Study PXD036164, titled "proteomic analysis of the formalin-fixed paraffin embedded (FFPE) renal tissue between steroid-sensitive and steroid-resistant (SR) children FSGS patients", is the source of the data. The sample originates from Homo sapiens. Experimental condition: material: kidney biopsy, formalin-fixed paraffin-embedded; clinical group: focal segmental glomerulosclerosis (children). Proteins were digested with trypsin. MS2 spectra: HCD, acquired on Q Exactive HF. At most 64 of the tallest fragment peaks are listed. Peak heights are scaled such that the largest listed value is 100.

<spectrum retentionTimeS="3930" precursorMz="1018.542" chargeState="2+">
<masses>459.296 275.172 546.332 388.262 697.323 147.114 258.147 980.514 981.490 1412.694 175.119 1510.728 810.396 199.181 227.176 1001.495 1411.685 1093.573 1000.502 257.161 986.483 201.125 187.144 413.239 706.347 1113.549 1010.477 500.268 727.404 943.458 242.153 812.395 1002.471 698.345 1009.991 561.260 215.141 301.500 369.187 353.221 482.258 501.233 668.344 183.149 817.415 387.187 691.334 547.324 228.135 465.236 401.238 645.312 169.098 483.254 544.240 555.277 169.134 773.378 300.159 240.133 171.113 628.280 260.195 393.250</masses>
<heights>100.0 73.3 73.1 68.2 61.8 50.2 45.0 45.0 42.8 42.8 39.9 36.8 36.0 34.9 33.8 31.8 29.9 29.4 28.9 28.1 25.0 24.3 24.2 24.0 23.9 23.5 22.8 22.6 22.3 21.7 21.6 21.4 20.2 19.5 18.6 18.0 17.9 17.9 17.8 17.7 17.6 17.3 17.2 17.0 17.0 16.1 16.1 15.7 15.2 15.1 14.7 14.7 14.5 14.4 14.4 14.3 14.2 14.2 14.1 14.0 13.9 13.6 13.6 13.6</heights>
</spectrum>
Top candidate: ILADSINSEIGILC[Trioxidation]SALQK
Probability: 90%
Modified residues: trioxidation on C14
Formula: C86H150N22O32S
Share of listed intensity explained: 52%
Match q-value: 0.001
Species: Homo sapiens
Identified fragments: 147.11 (y1) | 275.17 (y2) | 388.26 (y3) | 459.30 (y4) | 546.33 (y5) | 697.32 (y6) | 810.40 (y7) | 980.51 (y9) | 1093.57 (y10) | 227.18 (b2) | 413.24 (b4) | 500.27 (b5) | 727.40 (b7) | 943.46 (b9) | 257.16 (y2-H2O) | 258.15 (y2-NH3) | 482.26 (b5-H2O) | 199.18 (a2) | 171.11 (internal IG) | 201.13 (internal SI) | 228.14 (internal IN) | 242.15 (internal LQ) | 300.16 (internal LAD) | 387.19 (internal LADS)